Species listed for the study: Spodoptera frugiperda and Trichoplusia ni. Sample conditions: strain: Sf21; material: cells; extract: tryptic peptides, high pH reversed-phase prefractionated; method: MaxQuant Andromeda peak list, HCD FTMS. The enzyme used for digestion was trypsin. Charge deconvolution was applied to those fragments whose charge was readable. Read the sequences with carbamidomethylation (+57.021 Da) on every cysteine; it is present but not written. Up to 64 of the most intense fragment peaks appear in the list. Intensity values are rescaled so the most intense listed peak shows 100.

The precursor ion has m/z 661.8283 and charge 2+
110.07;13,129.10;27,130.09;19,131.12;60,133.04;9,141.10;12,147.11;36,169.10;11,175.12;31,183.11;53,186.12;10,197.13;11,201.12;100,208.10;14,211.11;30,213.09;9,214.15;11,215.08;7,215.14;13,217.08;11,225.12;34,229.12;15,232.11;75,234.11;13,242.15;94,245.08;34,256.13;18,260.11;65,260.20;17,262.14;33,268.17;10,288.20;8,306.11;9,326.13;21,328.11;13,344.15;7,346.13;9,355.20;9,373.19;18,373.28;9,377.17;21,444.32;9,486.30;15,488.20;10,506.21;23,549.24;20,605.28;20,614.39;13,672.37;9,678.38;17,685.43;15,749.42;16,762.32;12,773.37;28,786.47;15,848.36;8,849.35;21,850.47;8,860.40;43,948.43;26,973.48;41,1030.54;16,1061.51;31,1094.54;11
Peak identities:
y(1)-H2O: 129.10
y(1)-NH3: 130.09
y(1): 147.11
a(2): 201.12
b(2)-H2O: 211.11
b(2): 229.12
y(2): 260.20
ASM[Oxidation] internal: 306.11
b(3)-H2O: 326.13
DET-H2O internal: 328.11
b(3): 344.15
DET internal: 346.13
y(3): 373.28
y(4): 444.32
y(6)-CH4SO: 614.39
y(6): 678.38
y(7)-CH4SO: 685.43
y(7): 749.42
y(8)-CH4SO: 786.47
y(8): 850.47
y(10)-CH4SO: 1030.54
y(10): 1094.54
Putative peptide: EVDETASM[Oxidation]ALLK
Certainty: almost certain, 99%
Mass error: -1.1 ppm
Matched intensity: 30%
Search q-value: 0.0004
Neutral mass: 1321.642 Da